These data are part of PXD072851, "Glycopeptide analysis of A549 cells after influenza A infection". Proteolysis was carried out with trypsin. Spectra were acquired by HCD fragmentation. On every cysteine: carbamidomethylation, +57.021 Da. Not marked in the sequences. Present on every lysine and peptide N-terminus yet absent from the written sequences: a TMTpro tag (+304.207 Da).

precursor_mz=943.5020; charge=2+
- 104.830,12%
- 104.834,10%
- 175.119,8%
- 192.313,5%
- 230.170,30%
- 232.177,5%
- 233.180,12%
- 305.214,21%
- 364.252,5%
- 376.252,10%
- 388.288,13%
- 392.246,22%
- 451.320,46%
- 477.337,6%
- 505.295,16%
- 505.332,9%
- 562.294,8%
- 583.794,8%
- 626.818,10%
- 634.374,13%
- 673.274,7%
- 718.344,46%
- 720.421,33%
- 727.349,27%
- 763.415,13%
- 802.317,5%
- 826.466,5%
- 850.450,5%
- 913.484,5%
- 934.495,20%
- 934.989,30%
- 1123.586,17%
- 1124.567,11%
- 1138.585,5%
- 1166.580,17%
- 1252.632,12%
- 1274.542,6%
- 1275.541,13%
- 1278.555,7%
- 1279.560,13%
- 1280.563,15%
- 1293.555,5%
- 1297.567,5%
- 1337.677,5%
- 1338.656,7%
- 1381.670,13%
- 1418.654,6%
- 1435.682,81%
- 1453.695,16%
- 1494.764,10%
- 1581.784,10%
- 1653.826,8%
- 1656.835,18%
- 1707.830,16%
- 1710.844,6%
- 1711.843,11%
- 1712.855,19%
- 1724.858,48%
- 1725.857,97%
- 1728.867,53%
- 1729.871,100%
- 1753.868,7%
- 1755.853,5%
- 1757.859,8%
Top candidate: SIEESCRPGDK - 99%
Formula: C66[13C]14H134N18[15N]4O27S; Organism: Homo sapiens; Observed mass: 1884.989 Da; Cleavage: one end was not made by the enzyme; Order not shown by the fragments: C6-R7, P8-D10
Marked peaks: 1435.682: b10; 451.320: y1; 718.344: b10(2+); 720.421: y4; 934.989: parent-NH3(2+); 392.246: b1; 305.214: tag ion; 934.495: parent-H2O(2+); 1166.580: b7; 1123.586: y7; 634.374: b3; 1381.670: y9; 763.415: b4; 1252.632: y8; 1494.764: y10; 626.818: y8(2+); 505.332: b2; 583.794: b7(2+); 562.294: y7(2+); 477.337: a2; 1418.654: b10-NH3; 364.252: a1; 1138.585: a7; 850.450: b5